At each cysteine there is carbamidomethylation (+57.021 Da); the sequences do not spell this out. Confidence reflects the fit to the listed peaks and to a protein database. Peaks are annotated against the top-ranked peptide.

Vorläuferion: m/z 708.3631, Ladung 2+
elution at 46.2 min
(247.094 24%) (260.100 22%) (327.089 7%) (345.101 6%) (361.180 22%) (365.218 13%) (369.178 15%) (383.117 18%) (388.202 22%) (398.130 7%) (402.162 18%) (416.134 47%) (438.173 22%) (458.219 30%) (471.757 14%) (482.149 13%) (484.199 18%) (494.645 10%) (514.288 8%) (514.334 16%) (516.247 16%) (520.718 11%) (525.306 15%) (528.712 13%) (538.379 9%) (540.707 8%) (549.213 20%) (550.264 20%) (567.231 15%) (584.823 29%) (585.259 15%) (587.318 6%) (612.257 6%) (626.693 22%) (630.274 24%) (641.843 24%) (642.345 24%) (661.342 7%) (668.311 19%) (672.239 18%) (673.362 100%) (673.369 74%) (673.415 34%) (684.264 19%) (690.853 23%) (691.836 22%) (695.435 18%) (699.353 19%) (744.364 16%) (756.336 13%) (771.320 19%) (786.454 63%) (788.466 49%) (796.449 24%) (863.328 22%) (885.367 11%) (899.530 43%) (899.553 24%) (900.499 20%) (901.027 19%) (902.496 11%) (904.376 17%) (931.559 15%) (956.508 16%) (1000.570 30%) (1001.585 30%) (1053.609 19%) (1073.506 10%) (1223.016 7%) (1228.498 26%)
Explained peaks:
m/z 327.089: b4-H2O
m/z 345.101: b4
m/z 398.130: b5-H2O
m/z 416.134: b5
m/z 584.823: y11-H2O²⁺
m/z 612.257: b7-H2O
m/z 630.274: b7
m/z 641.843: y13-H2O²⁺
m/z 642.345: y13-NH3²⁺
m/z 673.369: y6
m/z 699.353: precursor-H2O²⁺
m/z 786.454: y7
m/z 885.367: b9-H2O
m/z 899.530: y8
m/z 1000.570: y9
m/z 1053.609: y10-H2O
Best candidate: DGGDATLLCVLGPK
Probability: 0.90
PTMs: only the fixed ones; Chemical formula: C60H102N16O21S; Calculated mass: 1414.7126 Da; Precursor mass error: -0.7 ppm; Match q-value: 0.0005; Protein: Adenosylhomocysteinase (ahcY, Q9ABH0); Organism: Caulobacter vibrioides; Observed mass: 1414.712 Da; Cleavage: one end was not made by the enzyme; Order taken from the database: D1-D4, C9-K14

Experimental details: In terms of species, the sample is from Caulobacter vibrioides NA1000. The sample: strain: NA1000; medium: PYE. Digestion: trypsin. The mass spectrometer used for acquisition was timsTOF Pro.